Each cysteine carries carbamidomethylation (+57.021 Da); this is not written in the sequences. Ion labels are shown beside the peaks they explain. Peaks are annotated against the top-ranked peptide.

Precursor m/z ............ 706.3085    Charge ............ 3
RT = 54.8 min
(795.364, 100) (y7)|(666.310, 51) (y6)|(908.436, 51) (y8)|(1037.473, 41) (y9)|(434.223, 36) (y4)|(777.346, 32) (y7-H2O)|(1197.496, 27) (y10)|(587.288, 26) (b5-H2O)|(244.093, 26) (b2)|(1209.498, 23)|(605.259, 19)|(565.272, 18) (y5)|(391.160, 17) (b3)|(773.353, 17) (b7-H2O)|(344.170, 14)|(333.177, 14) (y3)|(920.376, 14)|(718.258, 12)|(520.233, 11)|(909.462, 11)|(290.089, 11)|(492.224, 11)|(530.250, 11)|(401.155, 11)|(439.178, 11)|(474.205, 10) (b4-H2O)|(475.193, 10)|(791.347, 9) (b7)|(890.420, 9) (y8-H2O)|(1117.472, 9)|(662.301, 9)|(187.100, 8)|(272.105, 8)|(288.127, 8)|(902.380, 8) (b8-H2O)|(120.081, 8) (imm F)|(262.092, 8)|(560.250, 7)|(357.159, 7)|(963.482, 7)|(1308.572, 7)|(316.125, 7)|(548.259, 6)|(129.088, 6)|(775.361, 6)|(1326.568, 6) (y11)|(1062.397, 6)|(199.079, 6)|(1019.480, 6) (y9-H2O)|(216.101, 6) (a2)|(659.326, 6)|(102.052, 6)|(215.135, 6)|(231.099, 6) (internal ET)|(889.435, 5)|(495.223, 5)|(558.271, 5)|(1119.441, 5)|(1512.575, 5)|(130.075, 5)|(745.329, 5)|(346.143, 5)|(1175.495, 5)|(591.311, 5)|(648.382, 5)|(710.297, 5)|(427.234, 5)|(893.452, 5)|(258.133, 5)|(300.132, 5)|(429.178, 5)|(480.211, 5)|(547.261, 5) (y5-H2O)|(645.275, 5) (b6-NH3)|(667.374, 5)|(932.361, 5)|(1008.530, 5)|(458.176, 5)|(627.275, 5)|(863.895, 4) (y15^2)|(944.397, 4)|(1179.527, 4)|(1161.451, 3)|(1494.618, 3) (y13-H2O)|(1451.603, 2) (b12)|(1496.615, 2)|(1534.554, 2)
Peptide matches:
  NEFTLGEECELETMTGEK 99%
Monoisotopic mass: 2115.8977 Da
Intensity explained: 56%
Bond coverage: 11 of 17
Source protein: Fatty acid-binding protein, liver (Fabp1, P12710)
Position in protein: 61-78
Organism: Mus musculus
Order taken from the database: N1-E2, T4-E7, G16-K18

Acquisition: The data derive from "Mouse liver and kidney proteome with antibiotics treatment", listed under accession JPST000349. The sample was sourced from Mus musculus. The proteins underwent trypsin digestion. The spectra were recorded on TripleTOF 5600.